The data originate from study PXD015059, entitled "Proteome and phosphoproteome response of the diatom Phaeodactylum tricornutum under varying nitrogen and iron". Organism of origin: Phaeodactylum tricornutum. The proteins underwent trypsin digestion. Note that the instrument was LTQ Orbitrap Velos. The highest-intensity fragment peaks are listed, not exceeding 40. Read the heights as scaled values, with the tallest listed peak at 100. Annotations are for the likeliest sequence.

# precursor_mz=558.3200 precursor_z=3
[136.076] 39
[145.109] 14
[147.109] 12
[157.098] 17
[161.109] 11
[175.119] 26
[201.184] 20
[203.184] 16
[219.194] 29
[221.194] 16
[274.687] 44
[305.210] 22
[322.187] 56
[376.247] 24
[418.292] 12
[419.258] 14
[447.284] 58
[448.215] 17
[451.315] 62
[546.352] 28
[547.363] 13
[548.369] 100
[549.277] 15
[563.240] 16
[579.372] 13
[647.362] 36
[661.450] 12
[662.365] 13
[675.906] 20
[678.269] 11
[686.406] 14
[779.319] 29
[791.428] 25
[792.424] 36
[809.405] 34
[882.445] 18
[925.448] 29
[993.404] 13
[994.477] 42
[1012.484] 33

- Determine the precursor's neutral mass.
  1671.938 Da = 3 × (m/z − 1.00728).

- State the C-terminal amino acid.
  Lysine, written K.

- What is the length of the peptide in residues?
  A total of 9 residues.

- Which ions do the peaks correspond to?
  451.32 -> y1, 548.37 -> y2, 274.69 -> y2++, 661.45 -> y3, 647.36 -> b3, 925.45 -> b5, 1012.48 -> b6, 994.48 -> b6-H2O, 136.08 -> immonium Y, 305.21 -> intact tag

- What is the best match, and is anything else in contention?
  (+304.21)-NLDYDSIPK(+304.21)
Match confidence: very strong, 99%